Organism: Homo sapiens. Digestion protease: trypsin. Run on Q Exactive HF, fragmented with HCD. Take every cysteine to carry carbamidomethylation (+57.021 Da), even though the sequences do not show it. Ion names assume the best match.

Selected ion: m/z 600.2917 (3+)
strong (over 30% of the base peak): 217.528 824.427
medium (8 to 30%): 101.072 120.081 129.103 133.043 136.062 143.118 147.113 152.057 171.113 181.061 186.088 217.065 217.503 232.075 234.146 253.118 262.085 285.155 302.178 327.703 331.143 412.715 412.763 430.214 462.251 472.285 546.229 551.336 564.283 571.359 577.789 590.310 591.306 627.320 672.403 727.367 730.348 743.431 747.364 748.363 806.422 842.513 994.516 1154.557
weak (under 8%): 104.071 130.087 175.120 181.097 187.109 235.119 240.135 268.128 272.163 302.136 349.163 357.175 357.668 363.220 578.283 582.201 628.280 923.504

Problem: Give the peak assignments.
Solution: 101.072 -> immonium Q | 129.103 -> y1-H2O | 130.087 -> y1-NH3 | 133.043 -> immonium C(cam) | 147.113 -> y1 | 234.146 -> y2 | 262.085 -> b2 | 285.155 -> internal-GQV | 331.143 -> internal-VCA | 349.163 -> internal-PHN | 357.175 -> internal-NLE | 412.715 -> y7²⁺ | 430.214 -> internal-VVCA | 462.251 -> y8²⁺ | 546.229 -> b5 | 577.789 -> y10²⁺ | 590.310 -> y5 | 627.320 -> y11²⁺ | 628.280 -> b6-NH3 | 727.367 -> y6 | 806.422 -> y7-H2O | 824.427 -> y7 | 923.504 -> y8 | 994.516 -> y9 | 1154.557 -> y10

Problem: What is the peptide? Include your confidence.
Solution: M(+15.99)NGQVVCAVPHNLESK, near certain, 99%

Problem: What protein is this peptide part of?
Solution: Cold shock domain-containing protein E1 (CSDE1, O75534), residues 100 to 115.